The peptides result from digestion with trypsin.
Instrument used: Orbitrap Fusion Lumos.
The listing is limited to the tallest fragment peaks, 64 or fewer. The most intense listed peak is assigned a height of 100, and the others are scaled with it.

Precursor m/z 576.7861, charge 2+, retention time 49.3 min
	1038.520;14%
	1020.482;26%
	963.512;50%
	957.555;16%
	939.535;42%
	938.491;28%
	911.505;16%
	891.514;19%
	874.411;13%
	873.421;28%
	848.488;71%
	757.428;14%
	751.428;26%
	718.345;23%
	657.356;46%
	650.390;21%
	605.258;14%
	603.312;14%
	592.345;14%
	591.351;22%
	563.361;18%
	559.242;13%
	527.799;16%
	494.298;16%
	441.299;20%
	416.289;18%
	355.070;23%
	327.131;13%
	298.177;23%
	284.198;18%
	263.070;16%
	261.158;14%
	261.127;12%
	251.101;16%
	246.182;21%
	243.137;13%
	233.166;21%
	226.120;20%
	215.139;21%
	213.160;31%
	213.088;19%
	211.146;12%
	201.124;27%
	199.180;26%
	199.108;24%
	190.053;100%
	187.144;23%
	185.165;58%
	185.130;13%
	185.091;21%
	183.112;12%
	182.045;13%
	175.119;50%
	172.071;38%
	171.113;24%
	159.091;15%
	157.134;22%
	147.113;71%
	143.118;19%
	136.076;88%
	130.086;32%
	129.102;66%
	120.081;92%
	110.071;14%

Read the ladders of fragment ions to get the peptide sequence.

The 2+ precursor ion, m/z 576.7861, has neutral mass 1151.558 Da.

From a start of water plus a proton (19.018), the y ions read from the C-terminal end:
y1 147.113: +128.095 = K
y2 246.182: +99.069 = V
y4 416.289: +170.107 = a gap, perhaps A + V, or G + L/I
y5 563.361: +147.072 = F
y6 650.390: +87.029 = S
y7 751.428: +101.038 = T
y8 848.488: +97.060 = P
y9 963.512: +115.024 = D
Final y -> MH+: 189.05 = M(+15.99) with the terminal +42.01

These steps get as far as [+42.0106]-M[+15.9949]DPTSF[170.107]VK, leaving the gaps open.

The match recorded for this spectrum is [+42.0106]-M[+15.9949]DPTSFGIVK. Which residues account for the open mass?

GI weighs 170.106, for the gap of 170.107.
Peptide mass: 1151.553 Da (calculated).

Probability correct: 0.99
Assignments: 120.081 immonium F, 129.102 y1-H2O, 130.086 y1-NH3, 147.113 y1, 190.053 b1, 246.182 y2, 416.289 y4, 563.361 y5, 603.312 int PTSFGI, 650.390 y6, 751.428 y7, 848.488 y8, 963.512 y9